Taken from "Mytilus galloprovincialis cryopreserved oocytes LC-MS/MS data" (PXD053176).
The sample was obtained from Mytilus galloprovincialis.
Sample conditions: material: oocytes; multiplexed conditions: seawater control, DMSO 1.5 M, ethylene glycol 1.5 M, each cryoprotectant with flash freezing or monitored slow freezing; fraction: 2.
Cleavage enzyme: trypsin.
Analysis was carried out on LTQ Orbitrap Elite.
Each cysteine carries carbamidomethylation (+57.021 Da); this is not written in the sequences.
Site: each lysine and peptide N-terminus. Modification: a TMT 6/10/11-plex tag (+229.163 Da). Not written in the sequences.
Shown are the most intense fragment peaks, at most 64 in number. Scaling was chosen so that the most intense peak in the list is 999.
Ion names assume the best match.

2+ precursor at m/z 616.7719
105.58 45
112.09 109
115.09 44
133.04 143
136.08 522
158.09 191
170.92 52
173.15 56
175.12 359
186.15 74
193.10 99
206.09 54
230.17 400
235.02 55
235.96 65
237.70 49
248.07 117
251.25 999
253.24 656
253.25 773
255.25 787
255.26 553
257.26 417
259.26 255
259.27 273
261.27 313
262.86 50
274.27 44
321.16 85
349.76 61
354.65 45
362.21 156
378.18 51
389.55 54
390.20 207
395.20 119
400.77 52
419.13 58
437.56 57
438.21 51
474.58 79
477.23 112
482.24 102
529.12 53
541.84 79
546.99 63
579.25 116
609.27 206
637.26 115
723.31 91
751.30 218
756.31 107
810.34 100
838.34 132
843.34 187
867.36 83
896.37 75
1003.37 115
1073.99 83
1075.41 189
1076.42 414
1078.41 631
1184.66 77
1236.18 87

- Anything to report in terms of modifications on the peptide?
  Negative.

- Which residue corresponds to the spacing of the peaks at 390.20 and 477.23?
  They sit 87.03 apart, and that matches serine (S) (residue mass 87.03).

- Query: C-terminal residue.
  It is arginine (R).

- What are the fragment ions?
  y(1) at 175.12; y(3) at 395.20; y(4) at 482.24; y(6) at 756.31; y(7) at 843.34; b(1) at 390.20; b(2) at 477.23; b(3) at 637.26; b(4) at 751.30; b(5) at 838.34; y(1)-17 at 158.09; y(2)-17 at 321.16; y(3)-17 at 378.18; y(5)-17 at 579.25; a(1) at 362.21; a(3) at 609.27; a(4) at 723.31; a(5) at 810.34; internal CNSG at 419.13; immonium R-17 at 112.09; immonium C(cam) at 133.04; immonium Y at 136.08; cleaved tag at 230.17

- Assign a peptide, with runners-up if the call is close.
  CSCNSGYR, almost certain, 99%

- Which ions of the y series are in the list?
  y1, y3, y4, y6 and y7.

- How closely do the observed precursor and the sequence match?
  The calculated value is m/z 616.7711, and the resulting error is +1.3 ppm.

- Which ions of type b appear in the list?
  b1, b2, b3, b4 and b5.